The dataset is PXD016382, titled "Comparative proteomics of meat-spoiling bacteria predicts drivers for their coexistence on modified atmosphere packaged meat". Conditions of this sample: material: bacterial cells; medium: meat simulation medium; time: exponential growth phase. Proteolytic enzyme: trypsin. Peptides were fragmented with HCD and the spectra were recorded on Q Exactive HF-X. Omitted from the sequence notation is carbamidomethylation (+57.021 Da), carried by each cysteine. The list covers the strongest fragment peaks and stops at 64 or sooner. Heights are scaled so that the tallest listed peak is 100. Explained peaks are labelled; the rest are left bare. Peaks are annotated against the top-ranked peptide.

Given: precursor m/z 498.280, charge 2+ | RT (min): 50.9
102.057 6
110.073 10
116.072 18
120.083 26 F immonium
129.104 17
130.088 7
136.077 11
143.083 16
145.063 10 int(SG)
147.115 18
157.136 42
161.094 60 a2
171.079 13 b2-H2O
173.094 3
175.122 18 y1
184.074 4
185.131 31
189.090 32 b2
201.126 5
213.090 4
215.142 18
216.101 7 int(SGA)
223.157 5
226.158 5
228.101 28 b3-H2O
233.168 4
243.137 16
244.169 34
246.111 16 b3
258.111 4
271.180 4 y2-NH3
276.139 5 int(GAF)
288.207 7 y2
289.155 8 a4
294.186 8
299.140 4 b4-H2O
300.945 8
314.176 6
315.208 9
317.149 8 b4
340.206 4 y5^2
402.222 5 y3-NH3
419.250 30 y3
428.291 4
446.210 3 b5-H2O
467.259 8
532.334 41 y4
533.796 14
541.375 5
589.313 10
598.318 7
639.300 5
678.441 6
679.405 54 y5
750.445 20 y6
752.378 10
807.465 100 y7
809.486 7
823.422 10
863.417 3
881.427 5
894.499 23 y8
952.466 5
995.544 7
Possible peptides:
#1 TSGAFIMLR (0.99)
Elemental formula: C44H74N12O12S
Monoisotopic mass: 994.5270 Da
Backbone bonds with an ion: 8 of 8
Measured neutral mass: 994.545 Da
Stretches of unproven order: none
Apparently also in the isolation window: LALEAGEMHLLAPK (3+), giving y1 147.115, b2 185.131, y2 244.169, y3 315.208, y4 428.291, y5 541.375, y6 678.441, y7 809.486, b9 952.466, y9 995.544